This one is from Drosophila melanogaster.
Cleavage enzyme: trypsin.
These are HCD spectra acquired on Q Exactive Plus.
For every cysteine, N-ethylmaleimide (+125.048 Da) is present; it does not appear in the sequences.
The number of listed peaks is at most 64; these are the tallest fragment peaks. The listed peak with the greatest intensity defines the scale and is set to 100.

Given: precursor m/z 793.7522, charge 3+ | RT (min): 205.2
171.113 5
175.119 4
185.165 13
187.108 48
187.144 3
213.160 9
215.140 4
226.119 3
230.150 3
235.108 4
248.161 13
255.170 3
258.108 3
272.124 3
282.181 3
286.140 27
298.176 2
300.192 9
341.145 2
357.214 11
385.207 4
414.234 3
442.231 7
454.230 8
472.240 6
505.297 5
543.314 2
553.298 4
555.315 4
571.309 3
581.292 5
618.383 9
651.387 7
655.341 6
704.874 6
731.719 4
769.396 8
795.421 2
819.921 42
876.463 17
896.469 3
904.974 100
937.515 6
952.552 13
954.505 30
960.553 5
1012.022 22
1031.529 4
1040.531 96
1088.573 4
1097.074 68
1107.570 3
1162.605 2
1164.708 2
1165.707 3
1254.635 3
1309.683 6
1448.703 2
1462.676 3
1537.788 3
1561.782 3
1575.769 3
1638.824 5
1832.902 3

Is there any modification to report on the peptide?
No modification to report.

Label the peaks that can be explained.
y2 +TK = 248.161 | y5 +SGI = 505.297 | y6 +L = 618.383 | y9 +RAD = 960.553 | y11 +SD = 1162.605 | y12 +F = 1309.683 | y12 2+ = 655.341 | y13 2+ +V = 704.874 | y14 +E = 1537.788 | y14 2+ = 769.396 | y15 +T = 1638.824 | y15 2+ = 819.921 | y16 2+ +I = 876.463 | y17 2+ +G = 904.974 | y18 2+ +V = 954.505 | y19 2+ +D = 1012.022 | y20 2+ +G = 1040.531 | y21 2+ +L = 1097.074 | y21 3+ = 731.719 | b2 +SV = 187.108 | b3 +L = 300.192 | b4 +G = 357.214 | b5 +D = 472.240 | b6 +V = 571.309 | y2-H2O = 230.150 | y17-NH3 2+ = 896.469 | y20-H2O 2+ = 1031.529 | b3-H2O = 282.181 | b5-H2O = 454.230 | b6-H2O = 553.298 | a6 = 543.314 | int LG = 171.113 | int VL-CO = 185.165 | int IT-CO = 187.144 | int VL = 213.160 | int IT = 215.140 | int FS = 235.108 | int GDV = 272.124 | int LGD = 286.140 | int VLGD = 385.207

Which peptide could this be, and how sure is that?
* SVLGDVGITEVFSDRADLSGITK [99%]